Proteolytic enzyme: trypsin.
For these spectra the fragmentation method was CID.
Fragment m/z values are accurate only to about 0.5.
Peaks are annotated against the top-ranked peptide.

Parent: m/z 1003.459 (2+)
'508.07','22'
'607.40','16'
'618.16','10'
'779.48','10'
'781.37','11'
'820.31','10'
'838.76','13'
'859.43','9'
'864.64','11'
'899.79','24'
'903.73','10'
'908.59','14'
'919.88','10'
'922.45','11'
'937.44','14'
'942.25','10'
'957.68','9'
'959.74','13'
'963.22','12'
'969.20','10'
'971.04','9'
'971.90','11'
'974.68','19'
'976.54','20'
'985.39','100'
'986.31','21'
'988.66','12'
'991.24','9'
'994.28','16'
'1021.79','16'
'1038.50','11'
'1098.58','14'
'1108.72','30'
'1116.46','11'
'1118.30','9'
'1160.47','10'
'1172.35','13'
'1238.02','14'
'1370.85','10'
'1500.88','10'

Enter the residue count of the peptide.
17 residues in total.

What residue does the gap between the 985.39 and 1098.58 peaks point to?
Spacing 113.19 -> leucine or isoleucine (L/I), residue mass 113.08.

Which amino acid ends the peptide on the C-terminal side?
It is arginine (R).

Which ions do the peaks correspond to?
607.40 -> y5, 618.16 -> b5-H2O, 779.48 -> y7, 864.64 -> y15++, 908.59 -> y8, 985.39 -> b8, 986.31 -> b8 isotope, 1021.79 -> y9, 1098.58 -> b9, 1108.72 -> y10, 1370.85 -> y12

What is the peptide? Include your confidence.
YDLDEDFSIETAVEFGR
Certainty: firm, 99%
Competing matches: nothing close

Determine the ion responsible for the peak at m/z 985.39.
The signal at m/z 985.39 is annotated b8: the first 8 residues (YDLDEDFS), charge 1+.